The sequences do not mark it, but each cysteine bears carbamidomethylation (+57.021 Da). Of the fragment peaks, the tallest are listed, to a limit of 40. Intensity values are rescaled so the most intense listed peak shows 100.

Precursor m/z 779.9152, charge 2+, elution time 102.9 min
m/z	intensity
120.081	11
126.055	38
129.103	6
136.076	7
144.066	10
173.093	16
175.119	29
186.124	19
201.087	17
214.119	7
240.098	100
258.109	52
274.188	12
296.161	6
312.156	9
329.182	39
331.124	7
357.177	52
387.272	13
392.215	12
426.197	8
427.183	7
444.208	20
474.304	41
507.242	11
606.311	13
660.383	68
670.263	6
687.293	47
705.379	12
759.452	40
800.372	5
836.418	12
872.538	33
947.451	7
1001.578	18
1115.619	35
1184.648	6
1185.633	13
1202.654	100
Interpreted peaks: y1+ = 175.119 | y2+ = 274.188 | y3+ = 387.272 | y4+ = 474.304 | y5+ = 660.383 | y6+ = 759.452 | y7+ = 872.538 | y8+ = 1001.578 | y9+ = 1115.619 | y10+ = 1202.654 | b1+ = 144.066 | b2+ = 258.109 | b3+ = 357.177 | b4+ = 444.208 | b6+ = 687.293 | b7+ = 800.372 | y10-H2O+ = 1184.648 | y10-NH3+ = 1185.633 | b2-H2O+ = 240.098 | b4-H2O+ = 426.197 | b4-NH3+ = 427.183 | b6-NH3+ = 670.263 | a3+ = 329.182 | int. NV-CO = 186.124 | int. NV = 214.119 | int. SNE = 331.124
Best candidate: [Acetyl]-TNVSNELVWSLVR (confidence 0.99)
Mods: acetylation on the N-terminus
Formula: C69H111N19O22
Monoisotopic mass: 1557.8151 Da
Explained intensity: 82%
Bonds covered: 12 of 12
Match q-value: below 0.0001
Protein match: 60S ribosomal protein L28, putative (Esi_0168_0020, D8LGI5)
Position in protein: 2-14
Precursor neutral mass: 1557.816 Da
Likely co-fragmented peptide: EALMTTVHAM[Oxidation]TATQMVVDGTSK/3 at m/z 780.04, with b2+ = 201.087 | y4+ = 392.215 | y5+ = 507.242 | y6+ = 606.311 | y7+ = 705.379 | y8+ = 836.418

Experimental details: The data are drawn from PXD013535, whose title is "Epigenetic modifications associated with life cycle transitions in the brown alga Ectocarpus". The sample was sourced from Ectocarpus siliculosus. Digest: trypsin. Run on Q Exactive HF-X, fragmented with HCD.